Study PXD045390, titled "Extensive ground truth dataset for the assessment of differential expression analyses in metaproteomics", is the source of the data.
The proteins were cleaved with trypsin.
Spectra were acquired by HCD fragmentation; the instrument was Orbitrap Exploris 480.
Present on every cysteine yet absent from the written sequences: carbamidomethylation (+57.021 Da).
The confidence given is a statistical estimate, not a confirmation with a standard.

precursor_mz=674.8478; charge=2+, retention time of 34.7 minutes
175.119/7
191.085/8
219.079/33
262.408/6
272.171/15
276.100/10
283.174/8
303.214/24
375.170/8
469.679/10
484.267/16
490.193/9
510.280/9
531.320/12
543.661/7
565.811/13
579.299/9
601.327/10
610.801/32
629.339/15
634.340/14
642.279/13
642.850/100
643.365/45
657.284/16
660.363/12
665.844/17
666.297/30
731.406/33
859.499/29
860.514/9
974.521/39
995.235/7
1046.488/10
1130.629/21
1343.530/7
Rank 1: M[Oxidation]AGVDKAEIDRK
Match probability: 99%
Lower-ranked matches: n/a
Molecular formula: C55H97N17O20S; Mass error: -0.4 ppm; Explained intensity: 58%; Bond coverage: 9 of 11; Precursor neutral mass: 1347.681 Da
Ions assigned:
mz,ion
191.09,a2
219.08,b2
276.10,b3
303.21,y2
375.17,b4
490.19,b5
531.32,y4
565.81,y10++
601.33,y11++
642.85,p-CH4SO++
660.36,y5
665.84,p-H2O++
731.41,y6
859.50,y7
974.52,y8
1046.49,b10
1130.63,y10